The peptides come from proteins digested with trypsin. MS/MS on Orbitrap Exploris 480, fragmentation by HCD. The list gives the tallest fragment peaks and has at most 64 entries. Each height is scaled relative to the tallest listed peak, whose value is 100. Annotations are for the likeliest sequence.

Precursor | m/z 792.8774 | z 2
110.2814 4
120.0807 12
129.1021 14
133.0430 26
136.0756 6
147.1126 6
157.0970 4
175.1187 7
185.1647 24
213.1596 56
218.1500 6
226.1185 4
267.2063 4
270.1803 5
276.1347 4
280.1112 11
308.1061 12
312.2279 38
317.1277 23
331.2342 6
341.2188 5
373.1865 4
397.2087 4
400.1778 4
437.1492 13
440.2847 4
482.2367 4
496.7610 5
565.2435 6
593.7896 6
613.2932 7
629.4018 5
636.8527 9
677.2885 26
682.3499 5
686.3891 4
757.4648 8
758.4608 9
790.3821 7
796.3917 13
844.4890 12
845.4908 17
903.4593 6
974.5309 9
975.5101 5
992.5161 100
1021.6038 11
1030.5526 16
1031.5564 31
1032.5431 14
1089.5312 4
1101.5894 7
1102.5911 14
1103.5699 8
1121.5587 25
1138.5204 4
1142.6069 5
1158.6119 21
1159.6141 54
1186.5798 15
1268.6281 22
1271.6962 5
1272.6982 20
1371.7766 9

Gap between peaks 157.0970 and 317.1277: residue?
The distance between the peaks is 160.0307, which fits the residue mass of cysteine (C) with carbamidomethylation, 160.0306.

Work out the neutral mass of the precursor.
The m/z less the proton mass (1.00728), all multiplied by 2, is 1583.740 Da.

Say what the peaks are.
{"y1": 175.1187, "y4": 482.2367, "y6": 682.3499, "y7": 796.3917, "y9": 992.5161, "y9^2+": 496.7610, "y10": 1121.5587, "y11": 1268.6281, "b2": 157.0970, "b3": 317.1277, "a2": 129.1021, "internal-C(+57.02)FE": 437.1492, "imm(F)": 120.0807, "imm(C(cam))": 133.0430, "imm(Y)": 136.0756}

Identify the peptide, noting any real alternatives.
1. GVC(+57.02)FEPVNSLSGYR (confidence 99%)
Apparently also in the isolation window: IVVLGAGESGAGAAVLAK, charge 2, m/z 791.96; its peaks: y1 147.1126, b2 213.1596, y2 218.1500, b3 312.2279, y3 331.2342, y7 629.4018, y10 844.4890, y12 1030.5526, y13 1101.5894, y14 1158.6119, y15 1271.6962